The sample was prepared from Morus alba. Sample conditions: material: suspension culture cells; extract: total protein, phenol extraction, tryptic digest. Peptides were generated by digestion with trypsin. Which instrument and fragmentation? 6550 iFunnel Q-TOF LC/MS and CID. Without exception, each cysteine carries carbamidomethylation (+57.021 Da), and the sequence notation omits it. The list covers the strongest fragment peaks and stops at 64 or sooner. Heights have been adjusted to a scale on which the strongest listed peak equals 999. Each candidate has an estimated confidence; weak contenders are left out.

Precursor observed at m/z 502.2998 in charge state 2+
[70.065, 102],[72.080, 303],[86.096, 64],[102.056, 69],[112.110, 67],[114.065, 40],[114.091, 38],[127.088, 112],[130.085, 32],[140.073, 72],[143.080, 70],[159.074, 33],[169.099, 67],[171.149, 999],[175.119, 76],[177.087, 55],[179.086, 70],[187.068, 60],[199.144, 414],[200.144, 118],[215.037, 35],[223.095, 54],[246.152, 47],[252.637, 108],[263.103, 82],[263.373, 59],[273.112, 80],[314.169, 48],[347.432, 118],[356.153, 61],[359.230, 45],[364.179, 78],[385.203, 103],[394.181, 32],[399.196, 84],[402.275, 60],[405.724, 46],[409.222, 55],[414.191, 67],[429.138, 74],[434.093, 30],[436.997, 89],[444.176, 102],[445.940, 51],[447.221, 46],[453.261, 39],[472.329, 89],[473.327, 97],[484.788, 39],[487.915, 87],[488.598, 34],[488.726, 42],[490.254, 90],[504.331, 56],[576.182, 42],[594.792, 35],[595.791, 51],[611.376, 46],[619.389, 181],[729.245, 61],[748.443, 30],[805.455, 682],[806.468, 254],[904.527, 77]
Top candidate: VVGEFLLAR
Est. probability: 99%
Elemental formula: C47H78N12O12; Precursor mass error: -1.2 ppm; Explained intensity: 49%; Bonds covered: 7 of 8; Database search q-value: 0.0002; Protein: Heme-binding-like protein (L484_023627, W9RGH7); Location: 172-180; Measured neutral mass: 1002.585 Da; Stretches of unproven order: none
Fragment matches:
ion	m/z
imm. V	72.080
imm. L/I	86.096
imm. E	102.056
a2	171.149
y1	175.119
b2	199.144
y2	246.152
b4	385.203
int. GEFL	447.221
y4	472.329
y5	619.389
y6	748.443
y7	805.455
y8	904.527